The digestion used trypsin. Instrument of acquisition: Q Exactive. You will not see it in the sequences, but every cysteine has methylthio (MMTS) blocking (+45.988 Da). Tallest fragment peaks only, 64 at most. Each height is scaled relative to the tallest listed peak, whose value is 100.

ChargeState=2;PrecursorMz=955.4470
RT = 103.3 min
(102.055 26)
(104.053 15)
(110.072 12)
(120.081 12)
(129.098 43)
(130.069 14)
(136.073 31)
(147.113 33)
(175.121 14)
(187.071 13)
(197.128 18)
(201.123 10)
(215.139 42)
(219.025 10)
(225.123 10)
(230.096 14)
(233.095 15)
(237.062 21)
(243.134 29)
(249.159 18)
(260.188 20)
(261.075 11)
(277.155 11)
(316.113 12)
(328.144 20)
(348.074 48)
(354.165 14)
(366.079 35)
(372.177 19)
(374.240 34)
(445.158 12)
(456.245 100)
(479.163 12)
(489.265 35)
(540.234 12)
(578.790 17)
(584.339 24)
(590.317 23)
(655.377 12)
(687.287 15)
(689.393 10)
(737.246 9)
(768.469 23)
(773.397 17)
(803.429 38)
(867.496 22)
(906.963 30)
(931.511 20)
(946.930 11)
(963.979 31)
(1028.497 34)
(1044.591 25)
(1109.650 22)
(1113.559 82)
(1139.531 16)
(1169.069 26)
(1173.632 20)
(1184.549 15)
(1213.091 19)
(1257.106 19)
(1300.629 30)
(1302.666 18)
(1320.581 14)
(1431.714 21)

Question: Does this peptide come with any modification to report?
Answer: Modified: yes (deamidation on N13).

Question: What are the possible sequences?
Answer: CSELEEELKNVTN[Deamidated]NLK 0.98

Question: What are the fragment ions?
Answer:
b3-H2O 348.074
y7 803.429
b3 366.079
y4 489.265
y3 374.240
y1 147.113
immonium E 102.055
y9 1044.591
y5 590.317
y12 1431.714
y10 1173.632
y8 931.511
int(ELE) 372.177
y11 1302.666
int(ELE-H2O) 354.165
b11 1320.581
b4 479.163
p-NH3^2+ 946.930
b2-H2O 219.025
y6 689.393
b6 737.246

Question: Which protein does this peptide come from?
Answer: Uncharacterized protein (RCJMB04_5n23, Q5ZLJ7), residues 154 to 169 (shared; other genes: 1).